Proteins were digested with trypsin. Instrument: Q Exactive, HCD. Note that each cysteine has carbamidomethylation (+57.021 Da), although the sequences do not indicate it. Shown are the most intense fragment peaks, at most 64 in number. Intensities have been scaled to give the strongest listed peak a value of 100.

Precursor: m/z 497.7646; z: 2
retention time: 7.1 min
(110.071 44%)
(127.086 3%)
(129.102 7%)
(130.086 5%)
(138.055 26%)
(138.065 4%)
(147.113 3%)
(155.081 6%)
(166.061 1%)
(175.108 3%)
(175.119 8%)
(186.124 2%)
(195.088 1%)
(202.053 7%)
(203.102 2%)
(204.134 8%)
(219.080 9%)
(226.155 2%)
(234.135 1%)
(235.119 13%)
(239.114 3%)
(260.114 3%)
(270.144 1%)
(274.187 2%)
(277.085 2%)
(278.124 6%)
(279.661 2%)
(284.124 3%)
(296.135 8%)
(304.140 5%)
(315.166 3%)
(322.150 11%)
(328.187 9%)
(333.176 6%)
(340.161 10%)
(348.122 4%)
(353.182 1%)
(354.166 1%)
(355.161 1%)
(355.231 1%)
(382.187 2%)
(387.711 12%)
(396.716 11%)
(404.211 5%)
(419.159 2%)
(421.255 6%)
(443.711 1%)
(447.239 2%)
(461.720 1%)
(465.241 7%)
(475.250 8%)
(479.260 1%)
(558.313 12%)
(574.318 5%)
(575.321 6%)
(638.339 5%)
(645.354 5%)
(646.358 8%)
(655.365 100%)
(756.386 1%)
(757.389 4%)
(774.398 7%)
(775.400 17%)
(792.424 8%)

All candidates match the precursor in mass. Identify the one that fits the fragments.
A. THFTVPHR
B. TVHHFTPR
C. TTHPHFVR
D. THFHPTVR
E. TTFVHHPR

Option C. Per candidate, the matched b and y ions number 3 for A, 3 for B, 12 for C, 4 for D and 6 for E.

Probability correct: 99%
Marked peaks:
* 655.365 = y5
* 110.071 = Imm-H
* 775.400 = y6-17
* 235.119 = internal HP
* 558.313 = y4
* 322.150 = b3-18
* 396.716 = y6^2
* 340.161 = b3
* 328.187 = y5^2
* 175.119 = y1
* 792.424 = y6
* 421.255 = y3
* 638.339 = y5-17
* 175.108 = a2
* 239.114 = internal TH
* 279.661 = y4^2
* 382.187 = internal PHF
* 203.102 = b2
* 447.239 = y7^2
* 274.187 = y2